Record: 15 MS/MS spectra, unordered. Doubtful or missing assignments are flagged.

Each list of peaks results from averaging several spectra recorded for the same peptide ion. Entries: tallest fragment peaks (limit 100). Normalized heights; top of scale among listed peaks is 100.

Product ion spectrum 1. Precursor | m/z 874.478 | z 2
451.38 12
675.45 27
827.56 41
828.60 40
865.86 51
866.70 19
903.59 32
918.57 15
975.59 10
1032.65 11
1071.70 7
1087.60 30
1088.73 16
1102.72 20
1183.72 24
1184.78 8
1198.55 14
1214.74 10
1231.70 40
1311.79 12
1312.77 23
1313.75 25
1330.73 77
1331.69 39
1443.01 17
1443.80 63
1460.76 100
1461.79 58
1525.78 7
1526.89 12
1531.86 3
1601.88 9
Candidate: [+304.2054]-INELEQSINDLR
How sure: 90%
Next best: none close
Theoretical neutral mass: 1746.9419 Da
Marked peaks:
1087.60  y9
1330.73  y11
903.59  b5
1231.70  b8
1460.76  b10
1198.55  y10-18
1313.75  y11-17
1214.74  b8-17
865.86  p-18(2+)
1088.73  y9 M+1
1331.69  y11 M+1
1461.79  b10 M+1

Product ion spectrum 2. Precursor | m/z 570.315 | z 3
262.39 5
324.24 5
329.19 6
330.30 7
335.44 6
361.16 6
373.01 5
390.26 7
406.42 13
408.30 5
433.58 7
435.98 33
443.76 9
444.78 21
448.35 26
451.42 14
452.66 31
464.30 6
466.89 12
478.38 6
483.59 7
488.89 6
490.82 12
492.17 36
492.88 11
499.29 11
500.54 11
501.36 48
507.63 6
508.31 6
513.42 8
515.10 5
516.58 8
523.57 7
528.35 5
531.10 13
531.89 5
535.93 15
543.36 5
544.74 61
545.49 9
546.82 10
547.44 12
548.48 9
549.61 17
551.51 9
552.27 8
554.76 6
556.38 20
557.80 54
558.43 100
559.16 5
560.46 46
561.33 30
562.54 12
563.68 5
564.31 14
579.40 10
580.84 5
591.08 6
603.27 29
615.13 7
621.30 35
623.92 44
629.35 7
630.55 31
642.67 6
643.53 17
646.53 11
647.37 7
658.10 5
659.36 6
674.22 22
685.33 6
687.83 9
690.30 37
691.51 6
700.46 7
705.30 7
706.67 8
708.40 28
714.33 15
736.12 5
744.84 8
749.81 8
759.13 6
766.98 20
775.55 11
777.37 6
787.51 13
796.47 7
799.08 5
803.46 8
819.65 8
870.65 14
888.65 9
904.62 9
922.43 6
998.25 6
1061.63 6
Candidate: [+304.2054]-IAAVQTLSGTGAC[+57.0215]R
How sure: 99%
Next best: none close
Theoretical neutral mass: 1707.9245 Da
Marked peaks:
406.42  y3
564.31  y5
621.30  y6
708.40  y7
922.43  y9
646.53  y13(2+)
560.46  b3
787.51  b5
888.65  b6
501.36  b7(2+)
544.74  b8(2+)
623.92  b10(2+)
687.83  b12(2+)
603.27  y6-18
870.65  b6-18
535.93  b8-18(2+)
643.53  b11-18(2+)

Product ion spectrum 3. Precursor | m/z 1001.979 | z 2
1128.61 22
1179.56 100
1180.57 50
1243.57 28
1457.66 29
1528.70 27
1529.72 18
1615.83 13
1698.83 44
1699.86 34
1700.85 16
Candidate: [+304.2054]-GLAYDTSDDQ[+0.9840]QDITR
How sure: 35%
Next best: [+304.2054]-GLAYDTSDDQQ[+0.9840]DITR - 25%
Marked peaks, assuming the first:
1179.56  y10
1457.66  y12
1528.70  y13
1180.57  y10 M+1
1529.72  y13 M+1

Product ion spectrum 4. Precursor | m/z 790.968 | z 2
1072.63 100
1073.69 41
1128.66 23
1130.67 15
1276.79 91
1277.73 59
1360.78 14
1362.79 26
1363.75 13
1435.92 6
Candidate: [+304.2054]-GFPTIYFK[+304.2054]
How sure: 90%
Next best: none close
Theoretical neutral mass: 1579.9224 Da
Marked peaks:
1072.63  y6
1130.67  b7
1073.69  y6 M+1

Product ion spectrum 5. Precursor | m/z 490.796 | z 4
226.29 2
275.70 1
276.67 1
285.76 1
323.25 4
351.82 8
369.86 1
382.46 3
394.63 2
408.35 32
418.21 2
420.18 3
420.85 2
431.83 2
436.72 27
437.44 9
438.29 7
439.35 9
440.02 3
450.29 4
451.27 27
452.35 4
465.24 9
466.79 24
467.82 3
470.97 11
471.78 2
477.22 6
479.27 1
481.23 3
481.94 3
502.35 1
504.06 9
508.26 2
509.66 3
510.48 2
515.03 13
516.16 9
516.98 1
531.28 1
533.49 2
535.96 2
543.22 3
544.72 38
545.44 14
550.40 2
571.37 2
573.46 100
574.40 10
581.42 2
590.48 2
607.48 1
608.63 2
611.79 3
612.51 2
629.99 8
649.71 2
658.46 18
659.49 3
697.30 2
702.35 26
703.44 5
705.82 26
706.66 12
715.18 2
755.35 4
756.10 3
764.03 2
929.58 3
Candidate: [+304.2054]-GGILGLGGVGHMGVK[+304.2054]
How sure: 99%
Next best: none close
Theoretical neutral mass: 1959.1549 Da
Marked peaks:
451.27  y1
226.29  y1(2+)
550.40  y2
466.79  y6(2+)
544.72  y8(2+)
573.46  y9(2+)
629.99  y10(2+)
658.46  y11(2+)
439.35  y11(3+)
702.35  b5
351.82  b5(2+)
408.35  b6(2+)
436.72  b7(2+)
929.58  b8
465.24  b8(2+)
611.79  b11(2+)
705.82  b13(2+)
755.35  b14(2+)
515.03  b9(2+) or y13(3+)
452.35  y1 M+1
703.44  b5 M+1

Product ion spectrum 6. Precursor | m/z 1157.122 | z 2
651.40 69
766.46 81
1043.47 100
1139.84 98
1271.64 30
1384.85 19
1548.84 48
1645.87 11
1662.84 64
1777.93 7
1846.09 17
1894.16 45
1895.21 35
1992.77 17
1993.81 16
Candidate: [+304.2054]-DNGMHALIIYDDLSK[+304.2054]
How sure: 90%
Next best: none close
Theoretical neutral mass: 2312.2296 Da
Marked peaks:
651.40  y3
766.46  y4
1894.16  y14
1043.47  b7
1662.84  b12
1645.87  b12-17
1846.09  b14-17
1895.21  y14 M+1

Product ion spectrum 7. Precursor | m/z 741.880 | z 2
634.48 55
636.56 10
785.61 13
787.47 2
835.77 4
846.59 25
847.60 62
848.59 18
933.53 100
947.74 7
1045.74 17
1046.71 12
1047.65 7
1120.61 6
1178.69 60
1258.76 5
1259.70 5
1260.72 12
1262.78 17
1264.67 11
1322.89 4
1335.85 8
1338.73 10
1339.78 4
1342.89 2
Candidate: [+304.2054]-NMPGTIMAMGR
How sure: 60%
Next best: none close
Marked peaks:
933.53  y9
1120.61  b8
787.47  b5-18

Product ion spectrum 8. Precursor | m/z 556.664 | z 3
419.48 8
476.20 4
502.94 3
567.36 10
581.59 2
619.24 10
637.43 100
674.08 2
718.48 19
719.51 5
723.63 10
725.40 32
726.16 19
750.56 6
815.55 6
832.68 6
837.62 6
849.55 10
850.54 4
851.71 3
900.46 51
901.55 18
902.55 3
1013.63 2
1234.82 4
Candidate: [+304.2054]-LNDALSIADK[+304.2054]
How sure: 90%
Next best: none close
Theoretical neutral mass: 1666.9715 Da
Marked peaks:
637.43  y3
750.56  y4
837.62  y5
419.48  y5(2+)
476.20  y6(2+)
718.48  b4
900.46  b6-18
1013.63  b7-18
619.24  a3 or y3-18
719.51  b4 M+1
901.55  b6-18 M+1

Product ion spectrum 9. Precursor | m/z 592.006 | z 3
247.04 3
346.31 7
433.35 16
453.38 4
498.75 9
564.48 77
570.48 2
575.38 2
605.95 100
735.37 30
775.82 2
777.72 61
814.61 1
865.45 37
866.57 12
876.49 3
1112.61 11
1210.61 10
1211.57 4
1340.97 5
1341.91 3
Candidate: [+304.2054]-ADFGAVMDVLK[+304.2054]
How sure: 60%
Next best: none close
Marked peaks:
564.48  y2
865.45  b6
498.75  b7(2+)
1210.61  b9
605.95  b9(2+)
433.35  b6(2+) or y1-18
866.57  b6 M+1
1211.57  b9 M+1

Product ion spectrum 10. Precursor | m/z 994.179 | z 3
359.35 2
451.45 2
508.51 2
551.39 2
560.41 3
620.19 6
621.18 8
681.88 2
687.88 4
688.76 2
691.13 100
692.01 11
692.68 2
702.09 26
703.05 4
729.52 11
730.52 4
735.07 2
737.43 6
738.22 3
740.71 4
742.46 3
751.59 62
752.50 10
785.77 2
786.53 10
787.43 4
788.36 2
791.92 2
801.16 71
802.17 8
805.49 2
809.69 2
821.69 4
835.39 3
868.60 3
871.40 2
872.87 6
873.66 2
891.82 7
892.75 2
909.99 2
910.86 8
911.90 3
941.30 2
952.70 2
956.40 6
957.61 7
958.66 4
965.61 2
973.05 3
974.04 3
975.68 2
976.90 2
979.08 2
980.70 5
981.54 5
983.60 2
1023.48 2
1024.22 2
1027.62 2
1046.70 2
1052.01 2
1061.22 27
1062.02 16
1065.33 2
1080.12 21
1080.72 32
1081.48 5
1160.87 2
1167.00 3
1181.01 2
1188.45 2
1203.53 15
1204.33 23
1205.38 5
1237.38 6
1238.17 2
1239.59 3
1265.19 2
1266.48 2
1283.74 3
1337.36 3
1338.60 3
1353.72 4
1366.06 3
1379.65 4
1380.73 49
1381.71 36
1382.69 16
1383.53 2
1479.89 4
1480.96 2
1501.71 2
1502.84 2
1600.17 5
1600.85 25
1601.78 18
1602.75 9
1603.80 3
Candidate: [+304.2054]-MDSHVYSDYVVPPSYDSLLGK[+304.2054]
How sure: 99%
Next best: none close
Theoretical neutral mass: 2979.5149 Da
Marked peaks:
821.69  y5
1283.74  y9
1380.73  y10
691.13  y10(2+)
1479.89  y11
1239.59  b8
702.09  b9(2+)
1501.71  b10
751.59  b10(2+)
1600.85  b11
801.16  b11(2+)
1080.72  b16(2+)
1381.71  y10 M+1
1480.96  y11 M+1
1502.84  b10 M+1
1601.78  b11 M+1

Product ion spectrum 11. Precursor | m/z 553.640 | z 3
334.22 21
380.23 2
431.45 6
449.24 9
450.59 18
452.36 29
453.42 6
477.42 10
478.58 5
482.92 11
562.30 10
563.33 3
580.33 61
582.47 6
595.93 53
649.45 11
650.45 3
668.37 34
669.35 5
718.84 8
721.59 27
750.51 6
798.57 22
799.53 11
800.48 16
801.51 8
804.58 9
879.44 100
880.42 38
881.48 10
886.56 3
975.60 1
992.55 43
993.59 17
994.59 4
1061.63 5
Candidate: [+304.2054]-ATSEGEISEK[+304.2054]
How sure: 99%
Next best: none close
Theoretical neutral mass: 1657.8984 Da
Marked peaks:
580.33  y2
334.22  y3(2+)
477.42  b2
750.51  b5
879.44  b6
992.55  b7
562.30  y2-18
649.45  y3-18
431.45  b6-18(2+)
1061.63  b8-18
595.93  b9-18(2+)
449.24  a2
880.42  b6 M+1
993.59  b7 M+1

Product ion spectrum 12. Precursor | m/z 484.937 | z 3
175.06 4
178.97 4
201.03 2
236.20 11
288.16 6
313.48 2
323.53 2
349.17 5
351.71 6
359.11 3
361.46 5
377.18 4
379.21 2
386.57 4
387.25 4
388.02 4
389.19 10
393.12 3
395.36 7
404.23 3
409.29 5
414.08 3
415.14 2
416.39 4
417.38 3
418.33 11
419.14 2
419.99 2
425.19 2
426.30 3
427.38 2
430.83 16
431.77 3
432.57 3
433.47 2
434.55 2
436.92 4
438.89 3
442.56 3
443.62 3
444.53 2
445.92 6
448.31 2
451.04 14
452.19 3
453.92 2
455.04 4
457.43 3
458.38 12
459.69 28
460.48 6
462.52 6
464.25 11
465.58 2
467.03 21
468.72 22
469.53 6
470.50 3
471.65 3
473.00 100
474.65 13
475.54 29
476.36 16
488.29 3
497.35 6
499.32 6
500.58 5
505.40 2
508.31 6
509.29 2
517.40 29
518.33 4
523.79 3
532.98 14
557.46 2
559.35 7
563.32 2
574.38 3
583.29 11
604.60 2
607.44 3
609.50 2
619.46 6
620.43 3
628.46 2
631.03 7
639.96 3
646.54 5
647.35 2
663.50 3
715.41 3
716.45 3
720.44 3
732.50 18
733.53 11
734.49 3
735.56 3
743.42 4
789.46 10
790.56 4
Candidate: [+304.2054]-LSGTGSEGATIR
How sure: 99%
Next best: none close
Theoretical neutral mass: 1451.7887 Da
Marked peaks:
389.19  y3
517.40  y5
474.65  y10(2+)
418.33  b1
505.40  b2
663.50  b4
720.44  b5
468.72  b7(2+)
532.98  b9(2+)
583.29  b10(2+)
789.46  b6-18
419.14  b1 M+1

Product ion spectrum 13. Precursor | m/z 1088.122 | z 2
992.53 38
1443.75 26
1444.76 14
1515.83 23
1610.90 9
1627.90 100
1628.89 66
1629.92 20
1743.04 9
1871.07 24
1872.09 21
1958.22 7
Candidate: [+304.2054]-EAEEVEPILEALPK[+304.2054]
How sure: 60%
Next best: none close
Marked peaks:
1443.75  b10
1627.90  b12
1610.90  b12-17
1444.76  b10 M+1
1628.89  b12 M+1

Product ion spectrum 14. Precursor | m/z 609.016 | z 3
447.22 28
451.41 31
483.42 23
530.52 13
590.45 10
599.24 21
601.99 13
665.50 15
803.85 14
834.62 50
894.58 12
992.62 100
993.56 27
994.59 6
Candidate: [+304.2054]-VVDAM[+15.9949]GVPIDGK[+304.2054]
How sure: 60%
Next best: none close
Marked peaks:
451.41  y1
447.22  b6(2+)
992.62  b7
601.99  b9(2+)
590.45  a3
993.56  b7 M+1

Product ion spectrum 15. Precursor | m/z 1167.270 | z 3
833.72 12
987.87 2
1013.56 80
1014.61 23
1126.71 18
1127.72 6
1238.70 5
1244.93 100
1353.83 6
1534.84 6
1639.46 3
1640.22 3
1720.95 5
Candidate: [+304.2054]-NQMVNATLMNIADNPTNVQLPGMYNK[+304.2054]
How sure: 60%
Next best: none close
Marked peaks:
1013.56  y6
1126.71  y7
1353.83  y9
833.72  y12(2+)
1534.84  b11
1720.95  b13
1014.61  y6 M+1
1127.72  y7 M+1

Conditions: Sample species: Arabidopsis thaliana. For these spectra the fragmentation method was CID. Fragment masses are of low resolution, good to about 0.5 m/z.